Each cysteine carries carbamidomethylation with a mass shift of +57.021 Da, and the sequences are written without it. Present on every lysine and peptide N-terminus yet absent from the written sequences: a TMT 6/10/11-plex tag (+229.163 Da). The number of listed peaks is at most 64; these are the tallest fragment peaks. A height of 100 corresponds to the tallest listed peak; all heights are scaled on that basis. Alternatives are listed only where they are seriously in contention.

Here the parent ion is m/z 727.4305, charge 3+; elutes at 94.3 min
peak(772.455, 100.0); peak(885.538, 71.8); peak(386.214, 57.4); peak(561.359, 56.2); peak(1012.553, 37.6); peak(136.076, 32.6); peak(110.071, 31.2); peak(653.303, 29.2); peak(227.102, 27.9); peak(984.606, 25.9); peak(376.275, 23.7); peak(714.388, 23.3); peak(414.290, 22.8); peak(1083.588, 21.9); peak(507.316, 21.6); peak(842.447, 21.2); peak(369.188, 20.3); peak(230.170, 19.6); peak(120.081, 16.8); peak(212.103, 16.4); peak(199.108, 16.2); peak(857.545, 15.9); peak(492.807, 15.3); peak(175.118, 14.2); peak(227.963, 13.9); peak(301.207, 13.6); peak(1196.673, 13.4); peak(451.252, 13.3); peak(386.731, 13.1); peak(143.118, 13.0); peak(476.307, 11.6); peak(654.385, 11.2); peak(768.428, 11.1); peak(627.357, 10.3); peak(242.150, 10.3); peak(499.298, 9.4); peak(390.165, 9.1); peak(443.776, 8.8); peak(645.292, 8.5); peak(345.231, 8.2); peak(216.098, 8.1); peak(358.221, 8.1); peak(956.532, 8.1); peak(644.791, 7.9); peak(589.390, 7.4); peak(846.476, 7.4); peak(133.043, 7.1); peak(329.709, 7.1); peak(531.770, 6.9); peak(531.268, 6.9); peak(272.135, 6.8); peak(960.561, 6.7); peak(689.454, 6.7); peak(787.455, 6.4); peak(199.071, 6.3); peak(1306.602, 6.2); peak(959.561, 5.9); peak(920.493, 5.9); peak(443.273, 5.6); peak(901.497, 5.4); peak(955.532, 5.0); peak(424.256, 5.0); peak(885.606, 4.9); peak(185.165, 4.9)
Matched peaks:
ion	m/z
y1 +R	175.118
y3 +PN	386.214
y4 +I	499.298
y5 +Q	627.357
y6 +S	714.388
y7 +Q	842.447
y8 +L	955.532
y9 +G	1012.553
y10 +A	1083.588
y11 +L	1196.673
b1 +A	301.207
b2 +L	414.290
b3 +F	561.359
b6 +PGG	772.455
b7 +L	885.538
b8 +V	984.606
y2-NH3	272.135
y3-NH3	369.188
a7	857.545
internal-PN	212.103
internal-QS	216.098
internal-LQ	242.150
internal-PGGLV	424.256
imm(F)	120.081
tag ion	230.170
Ranking: {"ALFPGGLVLAGLQSQIPNR": "secure, 99%"}
PTMs: only the fixed ones
Theoretical neutral mass: 2179.2680 Da
Precursor mass error: +0.8 ppm
Intensity explained: 58%
Bonds covered: 15 of 18
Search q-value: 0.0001
Protein match: Female sterile (1) M3 (fs(1)M3, Q9W451)
Residues the ladder does not order: P4-G6, P17-N18

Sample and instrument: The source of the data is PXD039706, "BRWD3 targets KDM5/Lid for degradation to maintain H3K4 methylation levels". organism=Drosophila melanogaster. Sample conditions: material: embryos; time: 18-24 h after egg laying; extract: anti-HA immunoprecipitation; mixed conditions: BRWD3-HA IP and Oregon-R control IP, 3 replicates each. Peptides were produced with trypsin as the protease. The measurements used Orbitrap Fusion as the mass spectrometer and HCD for fragmentation.